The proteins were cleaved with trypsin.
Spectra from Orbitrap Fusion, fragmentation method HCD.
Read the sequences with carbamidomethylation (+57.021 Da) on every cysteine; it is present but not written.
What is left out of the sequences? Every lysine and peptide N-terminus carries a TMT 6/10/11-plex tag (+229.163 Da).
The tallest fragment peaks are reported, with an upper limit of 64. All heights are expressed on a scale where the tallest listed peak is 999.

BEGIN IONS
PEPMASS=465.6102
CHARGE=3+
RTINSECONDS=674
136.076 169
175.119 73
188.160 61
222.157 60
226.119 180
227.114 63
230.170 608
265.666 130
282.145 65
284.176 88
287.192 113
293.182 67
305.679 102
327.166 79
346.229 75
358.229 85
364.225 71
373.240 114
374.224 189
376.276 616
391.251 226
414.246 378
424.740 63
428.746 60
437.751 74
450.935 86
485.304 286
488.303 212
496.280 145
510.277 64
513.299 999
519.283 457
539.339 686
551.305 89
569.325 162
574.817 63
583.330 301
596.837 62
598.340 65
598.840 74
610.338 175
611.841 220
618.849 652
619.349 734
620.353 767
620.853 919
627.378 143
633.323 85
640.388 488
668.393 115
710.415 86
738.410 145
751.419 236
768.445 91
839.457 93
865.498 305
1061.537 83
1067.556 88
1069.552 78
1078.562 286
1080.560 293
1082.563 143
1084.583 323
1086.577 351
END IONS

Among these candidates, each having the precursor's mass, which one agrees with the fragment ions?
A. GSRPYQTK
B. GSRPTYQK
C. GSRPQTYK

Choice C (GSRPQTYK). Matched b and y ion counts: 8 for A, 8 for B and 11 for C.

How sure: 0.99
Peaks accounted for: 513.299 b3-NH3, 539.339 y2, 376.276 y1, 230.170 tag ion, 640.388 y3, 865.498 y5, 751.419 y4-NH3, 374.224 b2, 136.076 immonium Y, 738.410 b5-NH3, 627.378 b4, 265.666 b3^2+, 287.192 b1, 305.679 b4-NH3^2+, 839.457 b6-NH3, 768.445 y4, 327.166 int(PQT), 346.229 a2, 510.277 b7^2+, 424.740 y5-NH3^2+, 428.746 b6^2+